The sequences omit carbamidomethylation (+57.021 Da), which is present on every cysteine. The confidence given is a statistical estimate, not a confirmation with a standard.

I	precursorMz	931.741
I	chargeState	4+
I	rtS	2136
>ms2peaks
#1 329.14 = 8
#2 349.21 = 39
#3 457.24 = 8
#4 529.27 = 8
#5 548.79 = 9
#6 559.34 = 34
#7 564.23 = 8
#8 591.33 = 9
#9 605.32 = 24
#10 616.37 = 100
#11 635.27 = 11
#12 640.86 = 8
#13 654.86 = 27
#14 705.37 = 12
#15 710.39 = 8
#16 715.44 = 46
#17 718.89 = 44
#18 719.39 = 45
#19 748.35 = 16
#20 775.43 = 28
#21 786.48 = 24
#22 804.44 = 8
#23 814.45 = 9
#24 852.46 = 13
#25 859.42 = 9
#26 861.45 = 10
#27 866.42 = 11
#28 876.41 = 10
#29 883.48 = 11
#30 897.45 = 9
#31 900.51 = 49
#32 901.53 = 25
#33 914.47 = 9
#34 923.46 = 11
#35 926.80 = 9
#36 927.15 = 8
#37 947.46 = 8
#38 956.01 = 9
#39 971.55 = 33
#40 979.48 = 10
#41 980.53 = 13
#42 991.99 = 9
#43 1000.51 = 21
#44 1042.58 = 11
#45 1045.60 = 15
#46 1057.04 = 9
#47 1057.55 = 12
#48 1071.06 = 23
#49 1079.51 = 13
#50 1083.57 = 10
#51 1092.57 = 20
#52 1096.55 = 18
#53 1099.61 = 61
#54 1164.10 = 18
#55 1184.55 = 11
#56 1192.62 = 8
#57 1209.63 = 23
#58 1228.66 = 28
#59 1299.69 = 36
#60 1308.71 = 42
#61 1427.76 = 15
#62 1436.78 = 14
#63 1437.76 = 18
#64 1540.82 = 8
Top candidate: IAGQSPLKEGDLVQIGDYDLALQAEGAANAVGPITTK
Est. probability: 0.99
PTMs: none | Chemical formula: C163H267N43O56 | Share of listed intensity explained: 75% | Cleavages seen: 23 of 36 | Residues whose order the peaks leave open: I1-S5, L7-D11, G16-D17, Y18-D19, P33-I34, T35-K37
Matched peaks: 349.21 [y3 +TTK], 559.34 [y5 +PI], 616.37 [y6 +G], 715.44 [y7 +V], 786.48 [y8 +A], 900.51 [y9 +N], 971.55 [y10 +A], 1042.58 [y11 +A], 1099.61 [y12 +G], 1228.66 [y13 +E], 1299.69 [y14 +A], 1427.76 [y15 +Q], 1540.82 [y16 +L], 1057.55 [y31(3+)], 457.24 [b5], 1096.55 [b11], 548.79 [b11(2+)], 1209.63 [b12 +L], 605.32 [b12(2+)], 1308.71 [b13 +V], 654.86 [b13(2+)], 1436.78 [b14 +Q], 718.89 [b14(2+)], 775.43 [b15(2+) +I], 861.45 [b17(2+) +GD], 1000.51 [b19(2+) +YD], 1057.04 [b20(2+) +L], 1092.57 [b21(2+) +A], 883.48 [y9-NH3], 705.37 [y15-H2O(2+)], 1192.62 [b12-NH3], 710.39 [b14-NH3(2+)], 852.46 [b17-H2O(2+)], 991.99 [b19-NH3(2+)], 1083.57 [b21-H2O(2+)], 329.14 [internal QAE], 719.39 [b14(2+) 13C]

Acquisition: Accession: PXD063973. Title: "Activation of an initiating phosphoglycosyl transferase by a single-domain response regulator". Species of origin: Myxococcus xanthus DK 1622. The sample: strain: DK1622 background; material: cells. Enzyme used for proteolysis: trypsin. Spectra were acquired by HCD fragmentation; the instrument was Orbitrap Exploris 480.